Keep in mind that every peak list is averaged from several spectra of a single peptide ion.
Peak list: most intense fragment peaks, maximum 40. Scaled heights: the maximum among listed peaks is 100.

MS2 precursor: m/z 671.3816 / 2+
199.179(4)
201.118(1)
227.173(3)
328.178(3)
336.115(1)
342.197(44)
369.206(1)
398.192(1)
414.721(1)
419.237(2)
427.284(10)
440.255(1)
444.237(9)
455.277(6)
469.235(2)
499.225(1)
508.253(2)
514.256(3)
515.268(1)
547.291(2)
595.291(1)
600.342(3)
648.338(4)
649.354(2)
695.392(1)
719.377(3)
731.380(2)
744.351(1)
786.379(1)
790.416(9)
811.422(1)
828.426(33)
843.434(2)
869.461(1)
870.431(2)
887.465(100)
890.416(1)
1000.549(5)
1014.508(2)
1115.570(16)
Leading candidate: IIDIPAATQMLR
How sure: confident
Bond coverage: 8 of 11
Order not fixed by the main ion series: M10-R12
Annotated peaks:
887.47,y8
342.20,b3
1115.57,y10
427.28,a4
444.24,y8^2
790.42,y7
455.28,b4
1000.55,y9
648.34,y5
199.18,a2
719.38,y6
227.17,b2
547.29,y4
469.24,int(PAATQ)
870.43,y8-NH3
419.24,y3
869.46,y8-H2O

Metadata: The biological source of the sample is Zea mays. Peptides were fragmented with CID.